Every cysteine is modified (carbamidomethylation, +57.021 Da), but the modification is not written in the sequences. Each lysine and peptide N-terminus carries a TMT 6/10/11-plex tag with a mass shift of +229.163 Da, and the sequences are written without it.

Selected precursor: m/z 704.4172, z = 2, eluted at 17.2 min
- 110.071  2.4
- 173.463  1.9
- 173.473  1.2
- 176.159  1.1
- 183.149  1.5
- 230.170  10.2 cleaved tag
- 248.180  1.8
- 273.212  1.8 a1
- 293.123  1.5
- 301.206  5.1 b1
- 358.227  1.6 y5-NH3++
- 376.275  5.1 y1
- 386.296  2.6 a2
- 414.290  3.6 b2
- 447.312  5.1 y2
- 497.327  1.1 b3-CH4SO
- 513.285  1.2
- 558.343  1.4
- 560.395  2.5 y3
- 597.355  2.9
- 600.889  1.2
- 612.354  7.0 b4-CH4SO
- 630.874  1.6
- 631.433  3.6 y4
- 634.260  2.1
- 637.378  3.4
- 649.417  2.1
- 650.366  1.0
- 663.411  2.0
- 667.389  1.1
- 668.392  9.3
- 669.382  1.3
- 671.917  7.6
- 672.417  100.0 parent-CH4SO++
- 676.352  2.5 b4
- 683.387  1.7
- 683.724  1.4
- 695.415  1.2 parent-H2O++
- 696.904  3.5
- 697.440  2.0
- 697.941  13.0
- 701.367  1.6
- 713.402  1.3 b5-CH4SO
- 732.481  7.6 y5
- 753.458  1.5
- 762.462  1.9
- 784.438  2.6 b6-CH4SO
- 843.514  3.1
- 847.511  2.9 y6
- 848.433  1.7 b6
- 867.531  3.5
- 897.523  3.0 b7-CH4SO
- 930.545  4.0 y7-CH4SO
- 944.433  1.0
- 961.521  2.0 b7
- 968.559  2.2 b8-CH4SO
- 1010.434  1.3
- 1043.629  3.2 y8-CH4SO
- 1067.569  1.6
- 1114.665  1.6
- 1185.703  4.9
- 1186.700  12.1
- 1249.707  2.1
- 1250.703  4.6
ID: ALM(ox)DTAIAK [confident]
Modified residues: oxidation on M3 | Monoisotopic mass: 1406.8209 Da | Species: Chaetomium thermophilum | Residues the ladder does not order: none

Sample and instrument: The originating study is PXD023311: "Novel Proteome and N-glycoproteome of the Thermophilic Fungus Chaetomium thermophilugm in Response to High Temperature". The origin of the sample is Thermochaetoides thermophila. Sample details: strain: CGMCC 3.17990; material: mycelium; medium: CCM medium; time: 3 days growth; temperature: 30, 50 and 55 °C mixed in one TMT set; fraction: 5. Digestion enzyme: trypsin. Peptides were fragmented with HCD and the spectra were recorded on Q Exactive Plus.